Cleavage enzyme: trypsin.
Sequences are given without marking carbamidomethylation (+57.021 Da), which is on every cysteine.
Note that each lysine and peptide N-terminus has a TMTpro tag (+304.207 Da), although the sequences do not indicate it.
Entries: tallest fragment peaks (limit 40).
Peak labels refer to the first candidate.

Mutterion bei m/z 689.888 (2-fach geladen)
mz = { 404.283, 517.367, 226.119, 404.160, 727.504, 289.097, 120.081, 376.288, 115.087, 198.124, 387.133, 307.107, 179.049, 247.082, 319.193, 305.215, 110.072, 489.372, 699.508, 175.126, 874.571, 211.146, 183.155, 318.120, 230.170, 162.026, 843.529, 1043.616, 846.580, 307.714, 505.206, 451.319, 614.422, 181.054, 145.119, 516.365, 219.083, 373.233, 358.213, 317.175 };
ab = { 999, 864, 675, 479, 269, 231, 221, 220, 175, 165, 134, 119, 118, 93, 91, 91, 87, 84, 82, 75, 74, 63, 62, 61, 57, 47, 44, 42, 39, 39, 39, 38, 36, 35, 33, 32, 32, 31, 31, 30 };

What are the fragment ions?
{"120.081": "immonium F", "179.049": "y(1)", "198.124": "int(PQ-CO)", "211.146": "int(IP)", "226.119": "int(PQ)", "289.097": "y(2)-H2O", "305.215": "cleaved tag", "307.107": "y(2)", "358.213": "int(PLF)", "376.288": "a(1)", "387.133": "y(3)-NH3", "404.160": "y(3)", "404.283": "b(1)", "489.372": "a(2)", "505.206": "y(4)", "517.367": "b(2)", "614.422": "b(3)", "699.508": "a(4)", "727.504": "b(4)", "846.580": "a(5)", "874.571": "b(5)"}

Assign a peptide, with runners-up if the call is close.
#1 VIPLFTPQC (confidence 0.99)

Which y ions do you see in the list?
y1, y2, y3 and y4.